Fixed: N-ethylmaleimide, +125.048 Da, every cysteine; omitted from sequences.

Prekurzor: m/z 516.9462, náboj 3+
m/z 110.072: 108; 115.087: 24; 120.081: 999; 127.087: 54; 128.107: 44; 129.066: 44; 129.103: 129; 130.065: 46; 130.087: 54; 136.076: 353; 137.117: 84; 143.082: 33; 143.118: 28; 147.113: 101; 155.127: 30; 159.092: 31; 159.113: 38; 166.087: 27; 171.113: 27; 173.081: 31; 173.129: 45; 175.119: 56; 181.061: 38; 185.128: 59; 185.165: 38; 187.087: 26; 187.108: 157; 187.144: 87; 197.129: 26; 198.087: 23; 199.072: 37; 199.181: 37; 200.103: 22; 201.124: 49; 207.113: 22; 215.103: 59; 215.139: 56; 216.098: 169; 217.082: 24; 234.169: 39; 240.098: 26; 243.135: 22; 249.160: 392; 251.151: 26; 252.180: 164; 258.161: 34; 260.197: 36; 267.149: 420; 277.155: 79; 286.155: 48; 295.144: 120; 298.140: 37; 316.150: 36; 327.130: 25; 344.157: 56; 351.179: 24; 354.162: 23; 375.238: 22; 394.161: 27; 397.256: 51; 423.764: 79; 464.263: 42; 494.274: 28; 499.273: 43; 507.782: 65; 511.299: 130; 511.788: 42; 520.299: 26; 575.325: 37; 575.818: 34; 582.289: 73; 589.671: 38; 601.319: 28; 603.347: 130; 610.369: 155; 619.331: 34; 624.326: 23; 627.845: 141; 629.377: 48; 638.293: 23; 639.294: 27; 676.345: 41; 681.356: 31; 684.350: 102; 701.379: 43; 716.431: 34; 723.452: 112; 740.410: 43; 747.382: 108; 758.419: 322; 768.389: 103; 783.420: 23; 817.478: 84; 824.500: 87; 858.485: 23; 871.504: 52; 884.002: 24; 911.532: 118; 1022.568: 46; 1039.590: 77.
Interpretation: FFSQQSTLVNHIK [very strong, 99%]
Modifications: none; Formula: C71H109N19O20; Monoisotopic mass: 1547.8096 Da; Precursor error: +4.6 ppm; Share of listed intensity explained: 42%; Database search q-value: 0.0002; Source protein: Uncharacterized protein, isoform A (Sag1, Q9VDN4); Residues: 484-496; Organism: Drosophila melanogaster
Identified fragments: Imm-H at 110.072, Imm-F at 120.081, y1-H2O at 129.103, y1-NH3 at 130.087, y1 at 147.113, y2 at 260.197, a2 at 267.149, b2 at 295.144, internal SQQ at 344.157, internal VNH at 351.179, y3 at 397.256, internal LVNH at 464.263, y4-NH3 at 494.274, y4 at 511.299, y9-NH3++ at 511.788, y9++ at 520.299, y10-H2O++ at 575.325, y10-NH3++ at 575.818, y5 at 610.369, y11-NH3++ at 619.331, y11++ at 627.845, b5 at 638.293, y12++ at 701.379, y6 at 723.452, y7 at 824.500, y8 at 911.532, y9-NH3 at 1022.568, y9 at 1039.590
Probably co-isolated: DVTIGQLTGK (2+, m/z 516.29): b2 at 215.103, b3 at 316.150, y6 at 603.347, y7 at 716.431, y8 at 817.478

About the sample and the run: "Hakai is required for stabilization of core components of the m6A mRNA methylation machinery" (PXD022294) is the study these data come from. Taxon: Drosophila melanogaster. The sample: strain: S2R+; material: cells; silac mix: Hakai knockdown (heavy) vs lacZ control knockdown (light), forward. Cleaved with trypsin. The spectra come from Q Exactive Plus, and fragmentation was by HCD.